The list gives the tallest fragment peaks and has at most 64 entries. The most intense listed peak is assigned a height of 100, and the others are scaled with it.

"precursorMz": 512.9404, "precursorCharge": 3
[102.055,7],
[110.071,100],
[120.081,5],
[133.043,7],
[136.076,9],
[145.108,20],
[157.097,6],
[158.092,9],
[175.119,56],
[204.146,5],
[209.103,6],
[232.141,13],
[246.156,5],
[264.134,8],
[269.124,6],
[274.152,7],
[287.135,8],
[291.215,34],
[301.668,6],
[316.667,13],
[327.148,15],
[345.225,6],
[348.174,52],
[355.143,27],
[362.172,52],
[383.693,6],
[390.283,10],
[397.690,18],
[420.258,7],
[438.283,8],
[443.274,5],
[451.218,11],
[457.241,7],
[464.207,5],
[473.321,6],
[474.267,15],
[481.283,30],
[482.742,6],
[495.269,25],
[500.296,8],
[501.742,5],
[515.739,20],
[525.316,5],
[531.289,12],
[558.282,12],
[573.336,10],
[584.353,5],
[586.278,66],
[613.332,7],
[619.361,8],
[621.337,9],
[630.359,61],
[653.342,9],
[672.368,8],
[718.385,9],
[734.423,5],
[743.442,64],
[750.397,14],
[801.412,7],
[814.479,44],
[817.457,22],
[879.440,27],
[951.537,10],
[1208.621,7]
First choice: [+144.1021]-SPPC[+57.0215]HALGVGLER
How sure: 0.99
Mods: an iTRAQ 4-plex tag on the N-terminus and carbamidomethylation on C4; Calculated mass: 1535.8000 Da; Mass error: -0.4 ppm; Matched intensity: 60%; Backbone bonds with an ion: 9 of 12; From protein: EF-hand domain-containing family member B (Efhb, Q8CDU5); Organism: Mus musculus; Neutral mass: 1535.799 Da; Order not fixed by the main ion series: P3-C4, G10-E12
Peak identities:
| m/z | ion |
|---|---|
| 175.119 | y1 |
| 474.267 | y4 |
| 573.336 | y5 |
| 630.359 | y6 |
| 743.442 | y7 |
| 814.479 | y8 |
| 951.537 | y9 |
| 1208.621 | y11 |
| 653.342 | y12^2 |
| 232.141 | b1 |
| 586.278 | b4 |
| 362.172 | b5^2 |
| 397.690 | b6^2 |
| 482.742 | b8^2 |
| 158.092 | y1-NH3 |
| 287.135 | y2-NH3 |
| 457.241 | y4-NH3 |
| 613.332 | y6-NH3 |
| 204.146 | a1 |
| 558.282 | a4 |
| 157.097 | internal GV |
| 209.103 | internal HA |
| 355.143 | internal PPC[+57.0215] |
| 102.055 | immonium E |
| 110.071 | immonium H |
| 133.043 | immonium C(cam) |
| 145.108 | whole tag |

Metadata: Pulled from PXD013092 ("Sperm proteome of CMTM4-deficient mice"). The analysed material came from Mus musculus. Recorded for this sample: material: sperm; itraq mix: Cmtm4 knockout and wild type. The proteins had been digested by trypsin. Measured on Q Exactive.